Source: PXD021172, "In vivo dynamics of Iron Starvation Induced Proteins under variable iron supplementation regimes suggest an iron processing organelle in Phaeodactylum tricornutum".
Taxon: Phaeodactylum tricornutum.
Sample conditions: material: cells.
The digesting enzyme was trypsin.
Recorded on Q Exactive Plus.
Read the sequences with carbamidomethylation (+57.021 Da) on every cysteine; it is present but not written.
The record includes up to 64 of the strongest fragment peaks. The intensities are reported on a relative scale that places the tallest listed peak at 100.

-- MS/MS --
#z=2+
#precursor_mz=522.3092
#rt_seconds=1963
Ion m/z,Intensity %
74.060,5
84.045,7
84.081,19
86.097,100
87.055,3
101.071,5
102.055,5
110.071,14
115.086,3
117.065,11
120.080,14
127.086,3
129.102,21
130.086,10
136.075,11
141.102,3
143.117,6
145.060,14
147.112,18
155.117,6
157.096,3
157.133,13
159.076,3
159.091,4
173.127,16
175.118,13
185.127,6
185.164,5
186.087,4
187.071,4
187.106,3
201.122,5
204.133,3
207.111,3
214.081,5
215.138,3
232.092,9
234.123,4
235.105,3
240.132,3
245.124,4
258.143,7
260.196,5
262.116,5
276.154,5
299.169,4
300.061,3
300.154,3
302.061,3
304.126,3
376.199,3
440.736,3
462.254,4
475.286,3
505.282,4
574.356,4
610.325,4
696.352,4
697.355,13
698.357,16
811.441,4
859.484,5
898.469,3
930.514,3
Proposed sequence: LADAVVAGSIK
Chance of being right: 99%
Alternatives: none found
Molecular formula: C46H82N12O15; Calculated mass: 1042.6023 Da; Error: +1.5 ppm; Explained intensity: 44%; Protein: Insulinase family protein (PTTT1_LOCUS45096, A0A8J9TDL0); Protein's organism: Phaeodactylum tricornutum
Peak identities: 84.08 -> imm K-NH3; 86.10 -> imm L/I; 129.10 -> y1-H2O; 130.09 -> y1-NH3; 147.11 -> y1; 157.13 -> a2; 185.13 -> b2; 240.13 -> int GSI-H2O; 258.14 -> int GSI; 260.20 -> y2; 300.15 -> b3; 475.29 -> y5; 574.36 -> y6; 859.48 -> y9; 930.51 -> y10